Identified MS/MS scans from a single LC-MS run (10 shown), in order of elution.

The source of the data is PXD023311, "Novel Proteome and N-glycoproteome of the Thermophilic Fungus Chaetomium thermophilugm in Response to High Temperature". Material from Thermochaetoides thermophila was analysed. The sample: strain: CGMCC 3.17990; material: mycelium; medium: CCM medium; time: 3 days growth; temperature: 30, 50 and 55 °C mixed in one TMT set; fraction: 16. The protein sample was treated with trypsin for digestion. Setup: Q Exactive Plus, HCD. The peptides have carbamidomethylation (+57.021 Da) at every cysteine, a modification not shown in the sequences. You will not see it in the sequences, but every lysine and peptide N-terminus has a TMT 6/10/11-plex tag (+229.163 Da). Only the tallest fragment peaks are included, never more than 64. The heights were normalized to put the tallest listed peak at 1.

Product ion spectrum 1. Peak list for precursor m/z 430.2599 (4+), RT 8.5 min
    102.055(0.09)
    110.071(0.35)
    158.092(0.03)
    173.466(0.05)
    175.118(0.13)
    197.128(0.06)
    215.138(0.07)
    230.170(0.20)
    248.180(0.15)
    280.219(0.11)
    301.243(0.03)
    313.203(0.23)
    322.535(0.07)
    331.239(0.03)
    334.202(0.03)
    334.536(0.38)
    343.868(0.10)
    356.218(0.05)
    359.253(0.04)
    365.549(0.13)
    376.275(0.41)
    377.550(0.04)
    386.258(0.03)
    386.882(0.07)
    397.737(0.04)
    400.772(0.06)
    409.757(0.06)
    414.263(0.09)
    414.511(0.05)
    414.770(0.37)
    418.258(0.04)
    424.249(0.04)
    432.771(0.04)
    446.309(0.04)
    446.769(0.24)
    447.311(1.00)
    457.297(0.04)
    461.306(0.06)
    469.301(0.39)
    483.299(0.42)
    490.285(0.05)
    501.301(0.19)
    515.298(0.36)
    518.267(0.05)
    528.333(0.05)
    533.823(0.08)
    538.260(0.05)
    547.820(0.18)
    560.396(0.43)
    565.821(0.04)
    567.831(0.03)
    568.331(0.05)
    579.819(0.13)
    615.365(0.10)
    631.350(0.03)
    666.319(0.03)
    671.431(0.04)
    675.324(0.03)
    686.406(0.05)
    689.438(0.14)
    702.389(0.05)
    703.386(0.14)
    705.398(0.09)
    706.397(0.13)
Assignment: KM(+15.99)TGHELAK 99%
Assignments:
102.055	immonium E
110.071	immonium H
230.170	tag ion
343.868	b5 3+
376.275	y1
386.882	b6 3+
414.263	prec-CH4SO 4+
414.511	prec-CH4SO 4+ M+1
418.258	b3 2+
446.769	b4 2+
447.311	y2
515.298	b5 2+
560.396	y3
579.819	b6 2+
671.431	y4-H2O
689.438	y4

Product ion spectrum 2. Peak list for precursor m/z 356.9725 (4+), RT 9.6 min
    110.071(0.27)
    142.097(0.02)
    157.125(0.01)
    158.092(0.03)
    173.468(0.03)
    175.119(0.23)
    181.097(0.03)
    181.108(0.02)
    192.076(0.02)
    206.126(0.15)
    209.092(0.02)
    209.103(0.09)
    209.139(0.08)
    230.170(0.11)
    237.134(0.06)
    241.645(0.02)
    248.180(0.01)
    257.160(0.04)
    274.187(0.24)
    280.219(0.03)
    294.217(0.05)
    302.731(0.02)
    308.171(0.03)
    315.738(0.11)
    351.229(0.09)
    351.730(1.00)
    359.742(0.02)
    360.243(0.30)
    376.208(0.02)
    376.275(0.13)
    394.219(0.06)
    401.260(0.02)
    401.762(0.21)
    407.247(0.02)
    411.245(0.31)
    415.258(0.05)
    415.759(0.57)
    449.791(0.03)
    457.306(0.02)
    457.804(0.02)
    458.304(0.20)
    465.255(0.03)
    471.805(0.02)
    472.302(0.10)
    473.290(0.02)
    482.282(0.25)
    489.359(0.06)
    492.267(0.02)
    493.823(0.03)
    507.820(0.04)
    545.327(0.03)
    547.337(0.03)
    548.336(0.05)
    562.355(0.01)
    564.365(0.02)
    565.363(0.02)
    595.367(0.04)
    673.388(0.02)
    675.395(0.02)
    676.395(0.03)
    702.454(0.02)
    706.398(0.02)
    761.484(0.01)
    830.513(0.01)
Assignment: KDQLAHVR 99%
Assignments:
110.071	immonium H
158.092	y1-NH3
175.119	y1
181.108	internal-AH-CO
206.126	y3 2+
209.103	internal-AH
209.139	internal-HV-CO
230.170	tag ion
237.134	internal-HV
241.645	y4 2+
257.160	y2-NH3
274.187	y2
294.217	b1 2+
308.171	internal-AHV
351.730	b2 2+
394.219	y3-NH3
407.247	b3-NH3 2+
411.245	y3
415.759	b3 2+
465.255	y4-NH3
472.302	b4 2+
482.282	y4
507.820	b5 2+
595.367	y5
702.454	b2
706.398	y6-NH3
830.513	b3

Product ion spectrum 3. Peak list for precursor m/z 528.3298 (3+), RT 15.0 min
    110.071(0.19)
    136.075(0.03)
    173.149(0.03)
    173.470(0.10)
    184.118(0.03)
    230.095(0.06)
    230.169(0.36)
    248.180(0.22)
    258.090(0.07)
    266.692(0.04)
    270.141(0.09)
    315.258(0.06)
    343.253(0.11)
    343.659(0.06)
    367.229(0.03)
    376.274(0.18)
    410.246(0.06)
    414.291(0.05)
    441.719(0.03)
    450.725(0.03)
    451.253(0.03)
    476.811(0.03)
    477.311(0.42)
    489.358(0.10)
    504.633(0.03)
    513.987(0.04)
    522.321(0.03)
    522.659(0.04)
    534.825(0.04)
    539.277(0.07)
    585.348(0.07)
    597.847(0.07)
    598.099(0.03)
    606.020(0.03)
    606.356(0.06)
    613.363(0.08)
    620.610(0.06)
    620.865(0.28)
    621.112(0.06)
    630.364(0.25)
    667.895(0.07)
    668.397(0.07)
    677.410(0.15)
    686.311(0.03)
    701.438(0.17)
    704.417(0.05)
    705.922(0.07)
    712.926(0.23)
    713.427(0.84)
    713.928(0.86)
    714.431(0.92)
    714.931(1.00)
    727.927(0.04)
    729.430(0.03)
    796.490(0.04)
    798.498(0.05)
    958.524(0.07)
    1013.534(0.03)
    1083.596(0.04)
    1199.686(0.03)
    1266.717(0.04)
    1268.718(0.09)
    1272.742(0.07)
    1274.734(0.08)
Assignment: LATDYGKK 99%
Assignments:
136.075	immonium Y
230.169	tag ion
315.258	a1
343.253	b1
376.274	y1
414.291	b2
477.311	y4 2+
522.321	prec-H2O 3+
522.659	prec-NH3 3+
534.825	y5 2+
585.348	y6 2+
620.865	y7 2+
630.364	b4

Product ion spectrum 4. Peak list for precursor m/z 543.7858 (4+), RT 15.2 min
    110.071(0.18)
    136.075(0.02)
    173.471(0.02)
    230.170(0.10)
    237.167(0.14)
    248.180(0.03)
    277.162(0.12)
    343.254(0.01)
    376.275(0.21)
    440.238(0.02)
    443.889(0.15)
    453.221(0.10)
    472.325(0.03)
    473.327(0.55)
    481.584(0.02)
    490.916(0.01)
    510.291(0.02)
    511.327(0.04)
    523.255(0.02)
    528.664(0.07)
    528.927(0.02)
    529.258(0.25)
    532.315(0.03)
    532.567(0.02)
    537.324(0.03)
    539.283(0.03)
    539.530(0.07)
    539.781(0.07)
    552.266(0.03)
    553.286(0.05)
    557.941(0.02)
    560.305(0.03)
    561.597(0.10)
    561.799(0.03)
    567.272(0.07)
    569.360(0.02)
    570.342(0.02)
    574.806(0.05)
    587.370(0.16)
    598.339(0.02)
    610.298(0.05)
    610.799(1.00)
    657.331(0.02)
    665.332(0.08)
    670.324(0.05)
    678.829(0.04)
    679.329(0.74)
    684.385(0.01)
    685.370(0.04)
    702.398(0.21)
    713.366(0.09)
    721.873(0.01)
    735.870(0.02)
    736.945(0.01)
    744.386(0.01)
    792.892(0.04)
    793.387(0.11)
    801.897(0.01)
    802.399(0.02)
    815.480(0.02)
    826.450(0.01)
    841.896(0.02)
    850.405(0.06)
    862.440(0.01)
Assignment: LGCYRPEDHIDNPK 99%
Assignments:
110.071	immonium H
136.075	immonium Y
230.170	tag ion
237.167	y2 2+
343.254	b1
376.275	y1
440.238	b5 2+
453.221	b9 3+
473.327	y2
490.916	b10 3+
529.258	b11 3+
532.315	a3
539.283	prec-H2O 4+
539.530	prec-NH3 4+
539.781	prec-NH3 4+ M+1
553.286	b7 2+
560.305	b3
567.272	b12 3+
569.360	y3-H2O
570.342	y3-NH3
587.370	y3
610.799	b8 2+
670.324	b9-H2O 2+
679.329	b9 2+
684.385	y4-H2O
685.370	y4-NH3
702.398	y4
735.870	b10 2+
793.387	b11 2+
815.480	y5
841.896	b12-NH3 2+
850.405	b12 2+
862.440	b5-NH3

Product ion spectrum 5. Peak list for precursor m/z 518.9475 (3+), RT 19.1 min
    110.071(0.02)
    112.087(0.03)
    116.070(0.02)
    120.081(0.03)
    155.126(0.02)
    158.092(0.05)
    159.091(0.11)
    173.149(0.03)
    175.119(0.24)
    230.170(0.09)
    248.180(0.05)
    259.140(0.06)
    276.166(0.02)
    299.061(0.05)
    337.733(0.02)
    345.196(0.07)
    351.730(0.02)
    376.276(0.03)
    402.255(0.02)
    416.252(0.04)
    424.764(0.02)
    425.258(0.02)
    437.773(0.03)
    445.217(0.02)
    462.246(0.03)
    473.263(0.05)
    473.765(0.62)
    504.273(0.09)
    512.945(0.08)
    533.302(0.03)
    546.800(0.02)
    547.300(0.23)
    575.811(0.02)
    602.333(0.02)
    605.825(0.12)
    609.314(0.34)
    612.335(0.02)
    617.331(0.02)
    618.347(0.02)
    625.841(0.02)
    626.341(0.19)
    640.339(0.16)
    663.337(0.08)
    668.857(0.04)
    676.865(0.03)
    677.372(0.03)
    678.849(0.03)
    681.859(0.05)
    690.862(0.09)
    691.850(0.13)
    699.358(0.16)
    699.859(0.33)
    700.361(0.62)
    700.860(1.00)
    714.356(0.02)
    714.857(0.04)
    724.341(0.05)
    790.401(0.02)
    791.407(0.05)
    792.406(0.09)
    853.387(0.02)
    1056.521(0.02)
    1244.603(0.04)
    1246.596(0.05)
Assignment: DKEDFWTR 99%
Assignments:
112.087	immonium R-NH3
120.081	immonium F
158.092	y1-NH3
159.091	immonium W
175.119	y1
230.170	tag ion
259.140	y2-NH3
276.166	y2
345.196	b1
351.730	b2 2+
416.252	b3 2+
445.217	y3-NH3
462.246	y3
473.765	b4 2+
512.945	prec-H2O 3+
547.300	b5 2+
602.333	internal-KED
605.825	y7 2+
609.314	y4
640.339	b6 2+
681.859	b7-H2O 2+
690.862	b7 2+
724.341	y5
853.387	y6

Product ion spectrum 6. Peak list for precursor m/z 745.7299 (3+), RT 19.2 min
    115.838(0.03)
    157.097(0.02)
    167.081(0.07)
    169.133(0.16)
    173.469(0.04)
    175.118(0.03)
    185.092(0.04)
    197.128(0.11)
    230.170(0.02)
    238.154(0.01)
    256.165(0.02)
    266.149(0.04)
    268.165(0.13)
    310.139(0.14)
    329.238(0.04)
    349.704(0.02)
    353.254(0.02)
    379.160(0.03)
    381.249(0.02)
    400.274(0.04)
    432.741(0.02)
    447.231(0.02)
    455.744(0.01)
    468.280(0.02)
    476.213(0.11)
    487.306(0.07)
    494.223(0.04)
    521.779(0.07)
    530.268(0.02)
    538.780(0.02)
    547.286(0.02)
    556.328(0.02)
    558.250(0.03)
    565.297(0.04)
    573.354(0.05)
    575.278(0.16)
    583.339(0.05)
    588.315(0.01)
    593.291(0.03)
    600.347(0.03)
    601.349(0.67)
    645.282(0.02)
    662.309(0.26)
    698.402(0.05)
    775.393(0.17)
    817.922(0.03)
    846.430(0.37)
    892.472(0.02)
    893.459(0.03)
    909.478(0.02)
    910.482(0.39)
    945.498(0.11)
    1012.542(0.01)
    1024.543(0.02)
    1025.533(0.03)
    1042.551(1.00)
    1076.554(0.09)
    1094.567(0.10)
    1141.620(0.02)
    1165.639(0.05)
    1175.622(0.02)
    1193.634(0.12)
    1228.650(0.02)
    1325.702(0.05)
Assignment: VASNPPDPSVPVAISPSSER 99%
Assignments:
157.097	internal-PS-CO
167.081	internal-PS-H2O
169.133	internal-VP-CO
175.118	y1
185.092	internal-PS
197.128	internal-VP
230.170	tag ion
268.165	internal-PVA
310.139	internal-PPD
329.238	b1
381.249	internal-PVAI
400.274	b2
468.280	internal-PVAIS
487.306	b3
494.223	internal-PPDPS
521.779	y10 2+
558.250	y5-NH3
573.354	a4
575.278	y5
583.339	b4-H2O
593.291	internal-PPDPSV
601.349	b4
645.282	y6-NH3
662.309	y6
698.402	b5
775.393	y7
817.922	y16 2+
846.430	y8
892.472	b7-H2O
893.459	b7-NH3
910.482	b7
945.498	y9
1024.543	y10-H2O
1025.533	y10-NH3
1042.551	y10
1076.554	b9-H2O
1094.567	b9
1141.620	y11
1165.639	a10
1175.622	b10-H2O
1193.634	b10
1228.650	y12
1325.702	y13

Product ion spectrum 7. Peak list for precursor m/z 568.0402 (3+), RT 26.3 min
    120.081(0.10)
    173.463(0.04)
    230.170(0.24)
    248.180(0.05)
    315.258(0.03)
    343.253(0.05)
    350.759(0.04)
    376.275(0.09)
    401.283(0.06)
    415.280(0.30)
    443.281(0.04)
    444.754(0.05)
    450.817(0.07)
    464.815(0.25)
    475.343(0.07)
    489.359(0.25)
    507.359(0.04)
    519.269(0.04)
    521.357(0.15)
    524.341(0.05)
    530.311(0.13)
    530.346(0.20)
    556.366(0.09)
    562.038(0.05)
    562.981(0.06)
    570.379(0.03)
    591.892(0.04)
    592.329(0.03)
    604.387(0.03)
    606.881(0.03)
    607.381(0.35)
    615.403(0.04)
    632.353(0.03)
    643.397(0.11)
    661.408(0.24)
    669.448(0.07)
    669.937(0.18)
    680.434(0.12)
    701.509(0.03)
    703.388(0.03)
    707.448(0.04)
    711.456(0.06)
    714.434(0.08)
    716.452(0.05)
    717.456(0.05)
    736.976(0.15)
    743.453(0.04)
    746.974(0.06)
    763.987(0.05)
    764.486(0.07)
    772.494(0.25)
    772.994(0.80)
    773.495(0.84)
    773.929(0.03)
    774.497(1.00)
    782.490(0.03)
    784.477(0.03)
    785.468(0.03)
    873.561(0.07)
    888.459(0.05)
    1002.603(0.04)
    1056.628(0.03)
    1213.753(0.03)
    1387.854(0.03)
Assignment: LKEVLGDKL 99%
Assignments:
230.170	tag ion
315.258	a1
343.253	b1
350.759	b2 2+
415.280	b3 2+
464.815	b4 2+
489.359	y2
521.357	b5 2+
530.311	internal-GDK
562.038	prec-H2O 3+
604.387	y3
607.381	b7 2+
643.397	y4-H2O
661.408	y4
680.434	y8 2+
774.497	y5
873.561	y6
1002.603	y7
1213.753	b7
Likely also present: AALSSGGDLAIAAMAR (3+, m/z 568.65): y5 519.269, y6 632.353, y7 703.388, b8 888.459

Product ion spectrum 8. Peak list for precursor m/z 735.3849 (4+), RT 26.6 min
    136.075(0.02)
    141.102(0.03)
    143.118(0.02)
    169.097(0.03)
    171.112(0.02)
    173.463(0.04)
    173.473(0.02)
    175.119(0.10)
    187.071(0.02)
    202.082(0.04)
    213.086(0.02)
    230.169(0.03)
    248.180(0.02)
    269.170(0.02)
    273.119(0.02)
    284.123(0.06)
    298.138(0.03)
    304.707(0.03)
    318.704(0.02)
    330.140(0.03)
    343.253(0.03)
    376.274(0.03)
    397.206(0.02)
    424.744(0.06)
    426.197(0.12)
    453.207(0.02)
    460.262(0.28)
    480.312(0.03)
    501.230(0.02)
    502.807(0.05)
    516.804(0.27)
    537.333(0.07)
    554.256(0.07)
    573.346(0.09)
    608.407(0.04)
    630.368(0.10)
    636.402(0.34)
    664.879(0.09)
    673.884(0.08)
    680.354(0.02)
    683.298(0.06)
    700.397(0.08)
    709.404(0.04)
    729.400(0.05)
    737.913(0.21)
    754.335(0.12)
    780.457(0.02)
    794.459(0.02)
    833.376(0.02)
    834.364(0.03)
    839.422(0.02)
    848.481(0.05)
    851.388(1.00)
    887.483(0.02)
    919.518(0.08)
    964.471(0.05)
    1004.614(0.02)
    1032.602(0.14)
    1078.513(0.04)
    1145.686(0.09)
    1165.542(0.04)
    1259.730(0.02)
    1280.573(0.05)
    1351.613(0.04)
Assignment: IHGVPDALINSAGIADSNIPAETYDR 99%
Assignments:
136.075	immonium Y
141.102	internal-PA-CO
143.118	internal-GI-CO
169.097	internal-PA
171.112	internal-GI
175.119	y1
187.071	internal-DA
202.082	internal-NS
213.086	internal-PD
230.169	tag ion
269.170	b3 2+
273.119	y2-NH3
284.123	internal-PDA
298.138	internal-PAE
318.704	b4 2+
330.140	internal-NSAG
343.253	b1
397.206	internal-PDAL
424.744	b6 2+
426.197	y7 2+
453.207	y3
460.262	b7 2+
480.312	b2
516.804	b8 2+
537.333	b3
554.256	y4
573.346	b9 2+
608.407	a4
630.368	b10 2+
636.402	b4
664.879	b11-H2O 2+
673.884	b11 2+
683.298	y5
700.397	b12-H2O 2+
709.404	b12 2+
729.400	b13-NH3 2+
737.913	b13 2+
754.335	y6
794.459	b14 2+
833.376	y7-H2O
834.364	y7-NH3
848.481	b6
851.388	y7
887.483	b16 2+
919.518	b7
964.471	y8
1004.614	a8
1032.602	b8
1078.513	y9
1145.686	b9
1165.542	y10
1259.730	b10
1280.573	y11
1351.613	y12

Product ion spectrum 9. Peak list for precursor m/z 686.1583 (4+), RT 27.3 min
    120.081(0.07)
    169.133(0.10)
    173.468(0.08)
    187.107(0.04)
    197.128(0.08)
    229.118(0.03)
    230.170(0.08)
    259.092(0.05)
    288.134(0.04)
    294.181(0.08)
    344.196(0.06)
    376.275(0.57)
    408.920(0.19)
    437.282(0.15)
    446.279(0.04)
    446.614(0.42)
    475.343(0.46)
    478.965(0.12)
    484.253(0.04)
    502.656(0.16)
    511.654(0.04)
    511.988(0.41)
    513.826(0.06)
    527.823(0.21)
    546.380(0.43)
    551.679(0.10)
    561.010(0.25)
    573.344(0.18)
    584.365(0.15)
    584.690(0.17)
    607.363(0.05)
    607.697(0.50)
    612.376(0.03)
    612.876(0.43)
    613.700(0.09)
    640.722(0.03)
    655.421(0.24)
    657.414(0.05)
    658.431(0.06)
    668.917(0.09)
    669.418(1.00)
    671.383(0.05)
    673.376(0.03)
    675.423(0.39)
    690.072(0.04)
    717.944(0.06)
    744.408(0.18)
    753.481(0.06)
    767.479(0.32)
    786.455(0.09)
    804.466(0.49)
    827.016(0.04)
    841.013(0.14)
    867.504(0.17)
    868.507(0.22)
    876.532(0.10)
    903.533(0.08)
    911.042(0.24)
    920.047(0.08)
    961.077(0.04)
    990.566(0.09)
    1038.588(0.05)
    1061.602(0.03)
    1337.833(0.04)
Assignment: KAGTTHLGLPVFASVEEAVK 99%
Assignments:
120.081	immonium F
169.133	internal-PV-CO
187.107	internal-SV
197.128	internal-PV
229.118	internal-VE
230.170	tag ion
259.092	internal-EE
344.196	internal-PVF
376.275	y1
408.920	b8 3+
446.614	b9 3+
475.343	y2
478.965	b10 3+
511.988	b11 3+
527.823	b6 2+
546.380	y3
561.010	b12 3+
584.365	b7 2+
584.690	b13 3+
612.876	b8 2+
613.700	b14 3+
657.414	y4-H2O
669.418	b9 2+
675.423	y4
717.944	b10 2+
767.479	b11 2+
786.455	y5-H2O
804.466	y5
841.013	b12 2+
876.532	b13 2+
903.533	y6
911.042	b14-H2O 2+
920.047	b14 2+
990.566	y7
1061.602	y8
1337.833	b9

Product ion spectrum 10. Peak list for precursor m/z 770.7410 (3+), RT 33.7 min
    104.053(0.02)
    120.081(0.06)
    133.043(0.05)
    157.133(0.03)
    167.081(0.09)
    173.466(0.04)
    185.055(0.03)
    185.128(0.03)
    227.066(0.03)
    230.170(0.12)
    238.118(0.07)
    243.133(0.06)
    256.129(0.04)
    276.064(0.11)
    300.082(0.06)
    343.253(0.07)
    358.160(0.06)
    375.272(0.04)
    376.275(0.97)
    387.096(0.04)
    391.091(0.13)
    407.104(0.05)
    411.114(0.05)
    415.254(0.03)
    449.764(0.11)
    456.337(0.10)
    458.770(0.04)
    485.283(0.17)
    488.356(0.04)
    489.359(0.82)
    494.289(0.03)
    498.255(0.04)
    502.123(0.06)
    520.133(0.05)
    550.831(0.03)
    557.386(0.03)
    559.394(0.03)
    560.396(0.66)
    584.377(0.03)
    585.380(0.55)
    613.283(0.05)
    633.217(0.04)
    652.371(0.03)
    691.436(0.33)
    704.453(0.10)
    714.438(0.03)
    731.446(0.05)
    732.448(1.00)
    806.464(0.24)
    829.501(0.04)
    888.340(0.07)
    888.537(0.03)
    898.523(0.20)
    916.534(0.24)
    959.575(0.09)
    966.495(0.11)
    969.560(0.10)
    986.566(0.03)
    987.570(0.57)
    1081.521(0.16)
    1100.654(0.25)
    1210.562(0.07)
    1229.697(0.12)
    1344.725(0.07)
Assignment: LLEFPSALEDCDMAIK 99%
Assignments:
104.053	immonium M
120.081	immonium F
133.043	immonium C(cam)
157.133	internal-AL-CO
185.128	internal-AL
230.170	tag ion
238.118	internal-PSA-H2O
243.133	internal-LE
256.129	internal-PSA
276.064	internal-DC
343.253	b1
358.160	internal-LED
376.275	y1
391.091	internal-DCD
407.104	internal-CDM
456.337	b2
489.359	y2
498.255	internal-PSALE
520.133	internal-EDCD
557.386	a3
560.396	y3
585.380	b3
613.283	internal-PSALED
691.436	y4
704.453	a4
714.438	b4-H2O
732.448	b4
806.464	y5
829.501	b5
888.537	a6
898.523	b6-H2O
916.534	b6
959.575	a7
966.495	y6
969.560	b7-H2O
987.570	b7
1081.521	y7
1100.654	b8
1210.562	y8
1229.697	b9
1344.725	b10